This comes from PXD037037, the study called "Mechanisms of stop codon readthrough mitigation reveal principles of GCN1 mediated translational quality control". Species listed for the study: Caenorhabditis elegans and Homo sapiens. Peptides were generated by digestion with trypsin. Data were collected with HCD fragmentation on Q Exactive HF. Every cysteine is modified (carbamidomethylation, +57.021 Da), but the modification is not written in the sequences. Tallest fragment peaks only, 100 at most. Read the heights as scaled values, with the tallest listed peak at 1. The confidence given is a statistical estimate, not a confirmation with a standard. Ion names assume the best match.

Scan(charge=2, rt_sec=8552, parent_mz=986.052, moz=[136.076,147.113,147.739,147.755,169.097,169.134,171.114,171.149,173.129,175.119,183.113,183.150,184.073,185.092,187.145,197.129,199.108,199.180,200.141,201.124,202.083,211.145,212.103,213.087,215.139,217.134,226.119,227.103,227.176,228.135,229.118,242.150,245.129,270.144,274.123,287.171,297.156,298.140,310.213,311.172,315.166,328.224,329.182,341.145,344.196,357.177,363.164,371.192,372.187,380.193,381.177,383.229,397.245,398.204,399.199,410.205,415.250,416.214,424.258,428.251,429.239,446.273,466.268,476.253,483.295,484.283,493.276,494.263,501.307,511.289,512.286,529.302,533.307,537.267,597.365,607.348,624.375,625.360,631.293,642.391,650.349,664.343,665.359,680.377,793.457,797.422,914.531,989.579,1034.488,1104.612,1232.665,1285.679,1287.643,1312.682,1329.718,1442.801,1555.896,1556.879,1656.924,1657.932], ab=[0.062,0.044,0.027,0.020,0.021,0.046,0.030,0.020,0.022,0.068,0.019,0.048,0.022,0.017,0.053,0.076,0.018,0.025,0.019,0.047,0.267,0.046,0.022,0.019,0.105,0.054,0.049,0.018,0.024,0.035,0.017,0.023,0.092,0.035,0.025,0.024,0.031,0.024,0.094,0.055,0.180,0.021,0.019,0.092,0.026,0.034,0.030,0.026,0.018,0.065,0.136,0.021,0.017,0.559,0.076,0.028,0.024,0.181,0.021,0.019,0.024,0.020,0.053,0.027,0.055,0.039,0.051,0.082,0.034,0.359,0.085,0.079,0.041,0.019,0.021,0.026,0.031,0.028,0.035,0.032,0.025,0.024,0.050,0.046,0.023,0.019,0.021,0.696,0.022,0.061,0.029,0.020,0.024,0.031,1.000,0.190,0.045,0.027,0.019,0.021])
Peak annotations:
175.119	y1
446.273	y4
533.307	y5
680.377	y6
793.457	y7
989.579	y9
1104.612	y10
1232.665	y11
1329.718	y12
665.359	y12^2
1442.801	y13
1555.896	y14
1656.924	y15
202.083	b2
315.166	b3
416.214	b4
529.302	b5
1312.682	y12-NH3
184.073	b2-H2O
297.156	b3-H2O
298.140	b3-NH3
398.204	b4-H2O
511.289	b5-H2O
624.375	b6-H2O
625.360	b6-NH3
287.171	a3
501.307	a5
169.134	internal PV-CO
183.150	internal IP-CO
185.092	internal DP-CO
187.145	internal IT-CO
197.129	internal PV
199.180	internal II-CO
200.141	internal NI-CO
211.145	internal IP
213.087	internal DP
215.139	internal IT
226.119	internal PQ
227.176	internal II
228.135	internal NI
310.213	internal PVL
311.172	internal NIT-H2O
328.224	internal ITI
329.182	internal NIT
341.145	internal PQD
537.267	internal PQDPV
650.349	internal PQDPVL
1657.932	y15+i
Peptide candidates: {"SNITIIPQDPVLFSGTLR": "60%", "SNLTIIPQDPVLFSGTLR": "35%"}
Neutral mass: 1970.089 Da